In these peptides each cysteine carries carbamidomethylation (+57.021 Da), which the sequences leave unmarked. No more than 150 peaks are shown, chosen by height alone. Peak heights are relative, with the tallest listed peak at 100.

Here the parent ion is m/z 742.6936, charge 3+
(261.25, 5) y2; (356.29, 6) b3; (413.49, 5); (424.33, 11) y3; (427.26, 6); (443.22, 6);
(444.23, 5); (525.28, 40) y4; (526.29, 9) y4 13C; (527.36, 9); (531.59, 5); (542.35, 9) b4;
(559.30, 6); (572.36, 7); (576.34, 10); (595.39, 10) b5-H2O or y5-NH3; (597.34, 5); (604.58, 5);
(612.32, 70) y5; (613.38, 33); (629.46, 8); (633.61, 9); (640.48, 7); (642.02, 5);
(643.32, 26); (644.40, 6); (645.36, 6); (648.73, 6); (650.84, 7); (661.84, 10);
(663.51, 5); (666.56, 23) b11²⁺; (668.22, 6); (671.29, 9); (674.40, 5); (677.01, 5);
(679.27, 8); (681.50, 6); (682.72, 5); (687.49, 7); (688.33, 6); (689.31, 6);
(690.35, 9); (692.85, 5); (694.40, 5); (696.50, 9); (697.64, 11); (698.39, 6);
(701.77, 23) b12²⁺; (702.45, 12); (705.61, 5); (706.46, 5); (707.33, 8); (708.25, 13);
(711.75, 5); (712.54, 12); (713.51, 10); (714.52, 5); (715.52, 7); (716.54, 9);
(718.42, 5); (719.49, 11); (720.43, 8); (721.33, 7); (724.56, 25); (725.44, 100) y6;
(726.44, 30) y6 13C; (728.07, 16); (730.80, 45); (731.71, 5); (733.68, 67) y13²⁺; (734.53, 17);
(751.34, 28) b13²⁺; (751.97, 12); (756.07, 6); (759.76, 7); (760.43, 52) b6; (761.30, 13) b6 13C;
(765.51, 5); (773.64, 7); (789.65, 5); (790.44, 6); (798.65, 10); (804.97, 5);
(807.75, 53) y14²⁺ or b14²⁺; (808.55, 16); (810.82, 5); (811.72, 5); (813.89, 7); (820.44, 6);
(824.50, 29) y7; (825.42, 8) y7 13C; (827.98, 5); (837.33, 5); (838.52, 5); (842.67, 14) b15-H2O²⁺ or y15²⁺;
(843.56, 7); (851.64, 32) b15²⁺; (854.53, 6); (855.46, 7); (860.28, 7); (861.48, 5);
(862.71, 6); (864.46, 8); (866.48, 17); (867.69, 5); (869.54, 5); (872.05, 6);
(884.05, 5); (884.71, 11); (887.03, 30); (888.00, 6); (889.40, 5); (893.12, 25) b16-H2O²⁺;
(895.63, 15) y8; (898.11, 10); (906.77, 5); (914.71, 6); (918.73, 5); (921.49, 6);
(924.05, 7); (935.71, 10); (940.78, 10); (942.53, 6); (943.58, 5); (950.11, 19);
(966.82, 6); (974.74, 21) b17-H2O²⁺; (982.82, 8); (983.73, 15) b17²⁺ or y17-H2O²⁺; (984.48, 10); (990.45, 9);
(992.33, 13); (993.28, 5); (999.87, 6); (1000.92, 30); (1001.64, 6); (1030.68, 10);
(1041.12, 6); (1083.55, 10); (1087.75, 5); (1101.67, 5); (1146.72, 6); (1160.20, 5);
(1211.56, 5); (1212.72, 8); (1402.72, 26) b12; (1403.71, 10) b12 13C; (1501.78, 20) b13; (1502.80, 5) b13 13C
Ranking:
* LELWAM(+15.99)PTEDEAVISTYNK - 99%
PTMs: oxidation on M6
Chemical formula: C99H152N22O34S
Calculated mass: 2225.0562 Da
Error: +1.2 ppm
Intensity explained: 43%
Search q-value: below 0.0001
Protein match: Protein/nucleic acid deglycase HchA (hchA, A6QEK3)
Location: 108-126
Species: Staphylococcus aureus
Measured neutral mass: 2225.059 Da
Order not shown by the fragments: L1-L3, A5-M6, P7-E11, N18-K19

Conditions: Origin (species): Staphylococcus aureus subsp. aureus str. Newman. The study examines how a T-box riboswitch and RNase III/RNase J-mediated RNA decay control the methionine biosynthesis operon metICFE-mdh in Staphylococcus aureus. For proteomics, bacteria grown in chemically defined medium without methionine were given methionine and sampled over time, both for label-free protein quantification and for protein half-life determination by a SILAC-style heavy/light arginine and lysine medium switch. Conditions of this sample: strain: Newman; material: cells; medium: chemically defined medium without methionine; treatment: methionine addition after methionine deprivation; dose: 10 mM methionine; time: 60 min after methionine addition; method: Orbitrap Elite, label-free. Protease used: trypsin. Fragmentation was done with CID. Fragment masses are of low resolution, good to about 0.5 m/z.